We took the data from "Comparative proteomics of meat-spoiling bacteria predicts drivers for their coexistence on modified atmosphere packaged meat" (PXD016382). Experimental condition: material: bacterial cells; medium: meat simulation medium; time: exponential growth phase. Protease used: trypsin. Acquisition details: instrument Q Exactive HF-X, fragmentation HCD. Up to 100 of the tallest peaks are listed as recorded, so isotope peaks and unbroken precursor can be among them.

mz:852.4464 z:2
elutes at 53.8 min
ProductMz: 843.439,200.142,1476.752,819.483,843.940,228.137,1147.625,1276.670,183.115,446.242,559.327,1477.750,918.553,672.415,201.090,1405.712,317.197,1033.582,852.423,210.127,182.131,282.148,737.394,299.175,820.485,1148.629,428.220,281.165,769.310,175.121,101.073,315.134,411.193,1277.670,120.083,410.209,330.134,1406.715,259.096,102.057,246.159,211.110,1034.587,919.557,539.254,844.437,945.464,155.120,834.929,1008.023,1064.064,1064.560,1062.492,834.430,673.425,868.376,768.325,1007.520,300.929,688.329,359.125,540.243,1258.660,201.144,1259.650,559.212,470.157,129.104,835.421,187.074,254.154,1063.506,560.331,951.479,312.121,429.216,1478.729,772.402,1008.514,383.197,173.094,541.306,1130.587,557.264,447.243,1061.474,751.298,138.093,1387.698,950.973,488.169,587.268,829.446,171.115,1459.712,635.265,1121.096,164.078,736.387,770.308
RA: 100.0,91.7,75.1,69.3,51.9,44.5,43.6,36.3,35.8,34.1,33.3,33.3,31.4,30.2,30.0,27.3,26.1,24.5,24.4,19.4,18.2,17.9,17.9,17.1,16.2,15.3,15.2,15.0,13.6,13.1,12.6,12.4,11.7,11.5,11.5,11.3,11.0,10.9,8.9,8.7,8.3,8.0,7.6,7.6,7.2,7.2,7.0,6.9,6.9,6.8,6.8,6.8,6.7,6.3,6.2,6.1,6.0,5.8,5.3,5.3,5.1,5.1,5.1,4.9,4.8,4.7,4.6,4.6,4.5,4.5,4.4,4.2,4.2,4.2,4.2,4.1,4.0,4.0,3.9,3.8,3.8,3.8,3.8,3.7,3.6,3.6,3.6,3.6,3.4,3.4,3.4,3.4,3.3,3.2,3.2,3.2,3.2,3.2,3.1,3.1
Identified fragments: 843.439 precursor-H2O^2, 200.142 a2, 1476.752 y13, 819.483 y7, 843.940 precursor-H2O^2 iso1, 228.137 b2, 1147.625 y10, 1276.670 y11, 446.242 y4, 559.327 y5, 1477.750 y13 iso1, 918.553 y8, 672.415 y6, 201.090 internal AE, 1405.712 y12, 317.197 y3, 1033.582 y9, 210.127 b2-H2O, 282.148 b3-NH3, 299.175 b3, 820.485 y7 iso1, 1148.629 y10 iso1, 428.220 b4, 281.165 b3-H2O, 769.310 b7-NH3, 175.121 y1, 101.073 a1, 411.193 b4-NH3, 1277.670 y11 iso1, 120.083 imm F, 410.209 b4-H2O, 330.134 internal AEE, 1406.715 y12 iso1, 259.096 internal EE, 102.057 imm E, 246.159 y2, 211.110 b2-NH3, 1034.587 y9 iso1, 919.557 y8 iso1, 539.254 b5-H2O, 844.437 precursor-H2O^2 iso2, 673.425 y6 iso1, 868.376 b8-NH3, 768.325 b7-H2O, 359.125 internal END, 1258.660 y11-H2O, 201.144 a2 iso1, 560.331 y5 iso1, 312.121 internal AEE-H2O, 429.216 y4-NH3, 173.094 internal AE-CO, 557.264 b5, 447.243 y4 iso1, 1387.698 b12, 488.169 internal EEND, 171.115 internal VA, 770.308 b7-NH3 iso1
Sequence: QVAEENDVFLLEAAR
Probability correct: 99%
Formula: C74H118N20O26 | Precursor mass error: +15.0 ppm | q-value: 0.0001 | Precursor neutral mass: 1702.878 Da | Residues whose order the peaks leave open: Q1-V2